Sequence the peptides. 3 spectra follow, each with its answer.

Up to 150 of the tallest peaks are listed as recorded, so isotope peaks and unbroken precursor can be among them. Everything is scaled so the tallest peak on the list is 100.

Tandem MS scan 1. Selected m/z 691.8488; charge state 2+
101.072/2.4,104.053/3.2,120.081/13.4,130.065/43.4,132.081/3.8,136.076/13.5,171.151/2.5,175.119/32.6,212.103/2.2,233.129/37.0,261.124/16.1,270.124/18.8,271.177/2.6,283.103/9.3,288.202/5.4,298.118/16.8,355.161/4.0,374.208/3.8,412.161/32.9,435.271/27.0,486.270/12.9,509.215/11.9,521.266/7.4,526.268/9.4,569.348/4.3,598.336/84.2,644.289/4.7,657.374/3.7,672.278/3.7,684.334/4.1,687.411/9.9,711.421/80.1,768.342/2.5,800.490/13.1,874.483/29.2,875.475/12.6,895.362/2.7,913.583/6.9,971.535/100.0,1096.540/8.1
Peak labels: 175.119 y1; 288.202 y2; 435.271 y3; 598.336 y4; 711.421 y5; 874.483 y6; 971.535 y7; 486.270 y7 2+; 298.118 b2; 412.161 b3; 509.215 b4; 672.278 b5; 271.177 y2-NH3; 768.342 b6-NH3; 270.124 a2; 212.103 internal NP; 233.129 internal PY-CO; 261.124 internal PY; 374.208 internal PYL; 684.334 internal PYLYF; 101.072 imm. Q; 120.081 imm. F; 136.076 imm. Y
Top candidate: [Gln->pyro-Glu]-QWNPYLYFLR
Certainty: very high
Error: +0.8 ppm; Residues the ladder does not order: Q1-W2

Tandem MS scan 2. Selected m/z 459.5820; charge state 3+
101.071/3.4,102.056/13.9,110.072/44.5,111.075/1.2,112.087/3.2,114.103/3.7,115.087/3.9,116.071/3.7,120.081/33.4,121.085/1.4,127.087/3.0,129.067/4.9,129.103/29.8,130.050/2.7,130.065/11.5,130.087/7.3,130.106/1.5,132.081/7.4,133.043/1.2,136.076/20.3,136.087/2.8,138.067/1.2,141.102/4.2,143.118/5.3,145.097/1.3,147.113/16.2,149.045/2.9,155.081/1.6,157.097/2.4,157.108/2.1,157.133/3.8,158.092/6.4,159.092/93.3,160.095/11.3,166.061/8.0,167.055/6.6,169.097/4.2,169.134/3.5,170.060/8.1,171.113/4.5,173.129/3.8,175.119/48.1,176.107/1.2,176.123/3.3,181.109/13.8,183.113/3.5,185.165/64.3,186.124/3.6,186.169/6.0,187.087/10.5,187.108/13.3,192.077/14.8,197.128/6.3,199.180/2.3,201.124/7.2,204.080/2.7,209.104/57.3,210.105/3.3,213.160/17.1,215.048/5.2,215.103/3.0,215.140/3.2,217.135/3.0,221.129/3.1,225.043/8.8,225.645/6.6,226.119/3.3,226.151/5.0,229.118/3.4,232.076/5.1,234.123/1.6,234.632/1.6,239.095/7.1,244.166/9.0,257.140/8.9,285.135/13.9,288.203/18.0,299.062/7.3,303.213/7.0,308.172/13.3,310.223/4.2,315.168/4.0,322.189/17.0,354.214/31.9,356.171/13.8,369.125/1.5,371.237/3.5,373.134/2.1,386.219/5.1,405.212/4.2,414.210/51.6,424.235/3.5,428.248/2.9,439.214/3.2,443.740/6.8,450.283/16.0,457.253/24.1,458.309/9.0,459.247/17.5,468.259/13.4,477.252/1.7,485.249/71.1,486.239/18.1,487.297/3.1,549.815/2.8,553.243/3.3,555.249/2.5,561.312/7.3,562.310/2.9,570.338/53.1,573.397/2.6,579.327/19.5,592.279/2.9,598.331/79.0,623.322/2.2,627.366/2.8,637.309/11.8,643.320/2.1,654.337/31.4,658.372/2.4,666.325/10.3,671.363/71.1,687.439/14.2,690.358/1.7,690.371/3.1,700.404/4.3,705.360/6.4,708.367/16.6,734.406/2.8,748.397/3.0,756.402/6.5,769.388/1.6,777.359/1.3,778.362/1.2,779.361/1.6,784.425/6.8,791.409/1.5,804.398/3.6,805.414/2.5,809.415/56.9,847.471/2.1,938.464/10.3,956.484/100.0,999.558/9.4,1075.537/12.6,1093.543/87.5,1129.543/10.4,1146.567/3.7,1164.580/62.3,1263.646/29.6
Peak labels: 175.119 y1; 303.213 y2; 450.283 y3; 225.645 y3 2+; 579.327 y4; 708.367 y5; 809.415 y6; 405.212 y6 2+; 956.484 y7; 1093.543 y8; 1164.580 y9; 1263.646 y10; 213.160 b2; 157.108 y1-H2O; 158.092 y1-NH3; 561.312 y4-H2O; 690.358 y5-H2O; 791.409 y6-H2O; 1075.537 y8-H2O; 1146.567 y9-H2O; 623.322 y10-H2O 2+; 185.165 a2; 308.172 internal VAH; 356.171 internal AHF; 102.056 imm. E; 110.072 imm. H; 112.087 imm. R-NH3; 120.081 imm. F; 111.075 imm. H isotope; 121.085 imm. F isotope; 176.123 y1 isotope; 186.169 a2 isotope
Top candidate: LVAHFTEEFKR
Certainty: very high
Error: -0.5 ppm; Residues the ladder does not order: none

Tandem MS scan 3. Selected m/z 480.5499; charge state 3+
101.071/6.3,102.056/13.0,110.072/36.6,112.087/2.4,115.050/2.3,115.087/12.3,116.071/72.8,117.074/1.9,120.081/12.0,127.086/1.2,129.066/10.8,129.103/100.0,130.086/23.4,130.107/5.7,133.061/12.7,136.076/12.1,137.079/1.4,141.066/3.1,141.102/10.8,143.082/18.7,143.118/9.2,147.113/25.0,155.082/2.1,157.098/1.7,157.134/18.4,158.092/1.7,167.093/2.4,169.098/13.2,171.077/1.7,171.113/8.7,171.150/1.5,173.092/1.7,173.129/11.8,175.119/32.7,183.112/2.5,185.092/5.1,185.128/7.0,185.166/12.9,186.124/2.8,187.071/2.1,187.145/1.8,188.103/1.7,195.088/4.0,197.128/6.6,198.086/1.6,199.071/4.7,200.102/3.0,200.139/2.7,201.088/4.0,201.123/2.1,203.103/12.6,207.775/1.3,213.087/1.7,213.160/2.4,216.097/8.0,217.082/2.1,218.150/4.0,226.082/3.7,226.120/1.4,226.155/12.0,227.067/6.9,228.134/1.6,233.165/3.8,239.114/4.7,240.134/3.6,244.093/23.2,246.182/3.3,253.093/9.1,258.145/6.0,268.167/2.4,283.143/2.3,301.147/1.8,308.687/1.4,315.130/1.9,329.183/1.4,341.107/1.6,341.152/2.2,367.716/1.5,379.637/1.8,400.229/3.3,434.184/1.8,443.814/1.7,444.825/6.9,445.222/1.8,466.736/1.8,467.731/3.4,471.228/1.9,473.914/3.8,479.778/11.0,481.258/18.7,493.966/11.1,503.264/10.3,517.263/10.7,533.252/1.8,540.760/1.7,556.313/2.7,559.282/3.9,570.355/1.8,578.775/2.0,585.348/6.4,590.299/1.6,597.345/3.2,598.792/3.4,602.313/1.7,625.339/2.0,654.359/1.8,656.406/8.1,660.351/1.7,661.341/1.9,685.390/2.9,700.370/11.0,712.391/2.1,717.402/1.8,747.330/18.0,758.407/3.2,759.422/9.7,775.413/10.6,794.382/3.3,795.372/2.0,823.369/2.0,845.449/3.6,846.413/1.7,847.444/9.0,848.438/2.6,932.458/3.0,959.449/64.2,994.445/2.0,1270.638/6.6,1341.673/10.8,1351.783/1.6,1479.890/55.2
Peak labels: 116.071 y1; 203.103 y2; 244.093 b2; 315.130 b3; 434.184 b8 2+; 185.092 y2-H2O; 226.082 b2-H2O; 227.067 b2-NH3; 216.097 a2; 101.071 imm. Q; 102.056 imm. E; 110.072 imm. H; 117.074 y1 isotope
Top candidate: DQADGKHDVAAESP
Certainty: high
Error: -3.2 ppm; Residues the ladder does not order: D1-Q2, D4-D8, V9-E12

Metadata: Material from Trypanosoma brucei was analysed. The digestion used trypsin. Analysis was carried out on Q Exactive. Charge deconvolution was applied to those fragments whose charge was readable.